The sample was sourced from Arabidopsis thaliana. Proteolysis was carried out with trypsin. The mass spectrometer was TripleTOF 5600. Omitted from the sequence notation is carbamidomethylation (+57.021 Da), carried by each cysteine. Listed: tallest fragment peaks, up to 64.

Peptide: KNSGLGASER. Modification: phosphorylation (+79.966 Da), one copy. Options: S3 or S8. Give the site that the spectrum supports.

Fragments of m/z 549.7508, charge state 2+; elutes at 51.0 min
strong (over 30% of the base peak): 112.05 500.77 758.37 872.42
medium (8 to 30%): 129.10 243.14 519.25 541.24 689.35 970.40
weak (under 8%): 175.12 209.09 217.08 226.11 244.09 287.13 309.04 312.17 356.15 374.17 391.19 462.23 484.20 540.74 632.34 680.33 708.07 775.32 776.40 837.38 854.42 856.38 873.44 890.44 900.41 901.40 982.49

Result: site S3, KNS(+79.97)GLGASER. The assignment to S3 agrees with y3 at 391.19, y5 at 519.25 and y7 at 689.35, while the assignment to S8 does not.

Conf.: secure, 99%
What each peak is: {"y9-H3PO4": 872.42, "precursor-H3PO4^2": 500.77, "y8-H3PO4": 758.37, "y5": 519.25, "y7": 689.35, "b2": 243.14, "precursor-NH3^2": 541.24, "y9": 970.40, "y1": 175.12, "y2-NH3": 287.13, "b3-H3PO4": 312.17, "y3-NH3": 374.17, "y3": 391.19, "y4": 462.23, "b2-NH3": 226.11, "precursor-H2O^2": 540.74, "y6": 632.34}